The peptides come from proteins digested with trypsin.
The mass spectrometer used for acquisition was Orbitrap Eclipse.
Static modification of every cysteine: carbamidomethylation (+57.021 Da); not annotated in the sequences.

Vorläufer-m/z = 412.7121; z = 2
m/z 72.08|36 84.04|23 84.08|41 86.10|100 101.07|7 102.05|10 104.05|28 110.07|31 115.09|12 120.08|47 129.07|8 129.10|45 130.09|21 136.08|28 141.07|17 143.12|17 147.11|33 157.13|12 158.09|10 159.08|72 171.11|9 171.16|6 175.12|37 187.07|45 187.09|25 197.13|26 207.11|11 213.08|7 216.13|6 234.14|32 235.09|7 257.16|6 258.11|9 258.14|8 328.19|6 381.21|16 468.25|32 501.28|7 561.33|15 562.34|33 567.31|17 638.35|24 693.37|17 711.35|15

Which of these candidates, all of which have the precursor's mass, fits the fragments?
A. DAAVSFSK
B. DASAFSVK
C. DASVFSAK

Answer: A
b and y ions matched: 8 for A, 3 for B and 3 for C.

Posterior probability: 99%
Ions assigned: 159.08 a2 | 120.08 imm F | 187.07 b2 | 129.10 y1-H2O | 84.08 imm K-NH3 | 72.08 imm V | 147.11 y1 | 468.25 y4 | 234.14 y2 | 638.35 y6 | 130.09 y1-NH3 | 567.31 y5 | 381.21 y3 | 258.11 b3 | 258.14 int(AVS) | 216.13 y2-H2O